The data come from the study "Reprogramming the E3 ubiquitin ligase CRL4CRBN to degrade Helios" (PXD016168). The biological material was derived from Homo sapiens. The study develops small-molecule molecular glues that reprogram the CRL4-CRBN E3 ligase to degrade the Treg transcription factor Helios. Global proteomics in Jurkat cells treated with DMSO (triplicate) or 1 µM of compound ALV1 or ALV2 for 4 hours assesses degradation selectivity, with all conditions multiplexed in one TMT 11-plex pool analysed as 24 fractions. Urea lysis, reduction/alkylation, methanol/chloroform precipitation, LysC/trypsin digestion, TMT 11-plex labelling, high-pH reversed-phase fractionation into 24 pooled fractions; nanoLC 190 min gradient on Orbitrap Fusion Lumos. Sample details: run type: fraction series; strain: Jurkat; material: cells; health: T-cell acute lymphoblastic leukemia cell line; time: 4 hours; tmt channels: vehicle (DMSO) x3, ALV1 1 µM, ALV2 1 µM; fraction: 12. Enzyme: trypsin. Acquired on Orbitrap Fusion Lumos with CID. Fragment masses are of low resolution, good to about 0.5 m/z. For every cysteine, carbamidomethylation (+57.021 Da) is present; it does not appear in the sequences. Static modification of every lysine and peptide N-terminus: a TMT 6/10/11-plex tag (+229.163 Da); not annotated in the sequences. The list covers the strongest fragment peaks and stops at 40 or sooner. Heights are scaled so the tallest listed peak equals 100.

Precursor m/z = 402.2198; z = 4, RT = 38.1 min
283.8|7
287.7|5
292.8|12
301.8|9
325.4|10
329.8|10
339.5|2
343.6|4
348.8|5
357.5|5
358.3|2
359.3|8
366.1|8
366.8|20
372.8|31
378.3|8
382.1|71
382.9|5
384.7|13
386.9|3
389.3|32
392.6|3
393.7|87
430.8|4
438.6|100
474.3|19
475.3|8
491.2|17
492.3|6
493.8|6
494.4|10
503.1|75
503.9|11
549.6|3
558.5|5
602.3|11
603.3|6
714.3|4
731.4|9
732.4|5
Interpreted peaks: y7++ 438.6; y8++ 503.1; y6++ 382.1; b2 474.3; y7+++ 292.8; b3 602.3; y5++ 325.4; b4 731.4; b3++ 301.8; y9+++ 378.3; b2 isotope 475.3; b1 359.3; b4 isotope 732.4; b4-NH3 714.3
Peptide: EDQEILHSLHR, secure, 98%
Modified residues: only the fixed ones | Molecular formula: C66[13C]4H113N20[15N]O22 | Theoretical neutral mass: 1604.8474 Da | Intensity explained: 53% | Protein: Erythroid differentiation-related factor 1 (EDRF1, Q3B7T1) | Residues: 775-785 | Neutral mass: 1604.850 Da | Residues the ladder does not order: H7-R11